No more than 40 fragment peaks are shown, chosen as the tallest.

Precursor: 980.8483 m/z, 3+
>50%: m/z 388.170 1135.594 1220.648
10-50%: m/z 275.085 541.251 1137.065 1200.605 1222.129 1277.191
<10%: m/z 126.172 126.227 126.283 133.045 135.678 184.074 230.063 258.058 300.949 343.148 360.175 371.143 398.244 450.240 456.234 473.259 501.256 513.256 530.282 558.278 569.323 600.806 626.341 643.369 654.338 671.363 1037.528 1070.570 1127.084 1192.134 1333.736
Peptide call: C(cam)NLLGLPVITATQMLDSMQNNPRPTR 90%
Monoisotopic mass: 2939.4780 Da; Matched intensity: 81%; Backbone bonds with an ion: 7 of 25; Protein: Pyruvate kinase (pyk, A0A1D2LXA8); Residues: 268-293; Protein's organism: Brochothrix thermosphacta; Neutral mass: 2939.523 Da
Fragment assignments: 1200.61: y10 | 600.81: y10++ | 1037.53: y18++ | 1135.59: y20++ | 1192.13: y21++ | 1220.65: y22++ | 1277.19: y23++ | 1333.74: y24++ | 275.09: b2 | 388.17: b3 | 501.26: b4 | 558.28: b5 | 671.36: b6 | 1127.08: y20-NH3++ | 258.06: b2-NH3 | 371.14: b3-NH3 | 541.25: b5-NH3 | 654.34: b6-NH3 | 133.05: a1 | 360.18: a3 | 473.26: a4 | 530.28: a5 | 643.37: a6 | 398.24: internal NLLG

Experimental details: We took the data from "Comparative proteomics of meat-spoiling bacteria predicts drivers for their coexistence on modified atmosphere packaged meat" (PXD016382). Sample details: material: bacterial cells; medium: meat simulation medium; time: exponential growth phase. The sample was digested using trypsin. Fragment spectra were generated by HCD and measured on Q Exactive HF-X.